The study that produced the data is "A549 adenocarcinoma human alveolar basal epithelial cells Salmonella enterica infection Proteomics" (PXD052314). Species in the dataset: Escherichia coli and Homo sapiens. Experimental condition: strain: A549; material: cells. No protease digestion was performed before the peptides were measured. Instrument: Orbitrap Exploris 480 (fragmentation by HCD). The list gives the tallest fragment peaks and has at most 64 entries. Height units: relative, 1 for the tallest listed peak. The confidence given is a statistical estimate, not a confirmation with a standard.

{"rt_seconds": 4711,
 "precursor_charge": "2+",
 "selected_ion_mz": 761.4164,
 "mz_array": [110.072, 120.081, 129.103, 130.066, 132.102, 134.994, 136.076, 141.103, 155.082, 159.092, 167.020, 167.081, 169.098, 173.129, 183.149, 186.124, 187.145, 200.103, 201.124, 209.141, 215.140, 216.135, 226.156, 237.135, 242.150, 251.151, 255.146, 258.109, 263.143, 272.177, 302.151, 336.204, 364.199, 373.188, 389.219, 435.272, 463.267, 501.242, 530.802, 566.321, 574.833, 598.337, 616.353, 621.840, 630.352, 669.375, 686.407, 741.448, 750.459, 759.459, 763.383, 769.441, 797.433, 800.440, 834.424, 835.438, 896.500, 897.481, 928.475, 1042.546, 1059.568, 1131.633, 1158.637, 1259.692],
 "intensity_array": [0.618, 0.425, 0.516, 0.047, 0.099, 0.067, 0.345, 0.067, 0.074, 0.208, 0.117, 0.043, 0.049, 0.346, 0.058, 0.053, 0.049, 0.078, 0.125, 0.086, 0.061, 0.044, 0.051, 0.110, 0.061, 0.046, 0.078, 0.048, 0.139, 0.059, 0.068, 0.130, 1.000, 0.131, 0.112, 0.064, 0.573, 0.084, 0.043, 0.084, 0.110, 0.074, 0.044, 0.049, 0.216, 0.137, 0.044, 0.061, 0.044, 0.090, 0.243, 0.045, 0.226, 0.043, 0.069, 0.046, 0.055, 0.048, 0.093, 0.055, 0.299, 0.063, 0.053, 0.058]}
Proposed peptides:
1) (ac)-ALHVPKAPGFAQML (99%)
Monoisotopic mass: 1520.8174 Da | Share of listed intensity explained: 61% | Bond coverage: 8 of 13 | Source protein: T-complex protein 1 subunit theta (CCT8, P50990) | Protein positions: 2-15 | Precursor neutral mass: 1520.818 Da
Labelled peaks: {"110.07": "immonium H", "120.08": "immonium F", "132.10": "y1", "141.10": "internal AP-CO", "155.08": "internal PG", "169.10": "internal AP", "200.10": "internal AQ", "209.14": "internal HV-CO", "226.16": "internal PK", "237.14": "internal HV", "251.15": "internal LH", "263.14": "y2", "302.15": "internal PGF", "336.20": "a3", "364.20": "b3", "373.19": "y3-H2O", "435.27": "a4", "463.27": "b4", "530.80": "b10^2", "566.32": "b11^2", "598.34": "internal PKAPGF", "621.84": "b12-NH3^2", "630.35": "b12^2", "741.45": "b7-H2O", "759.46": "b7", "763.38": "y7", "834.42": "y8", "896.50": "b9-NH3", "1042.55": "y10-NH3", "1059.57": "y10", "1131.63": "b11", "1158.64": "y11", "1259.69": "b12"}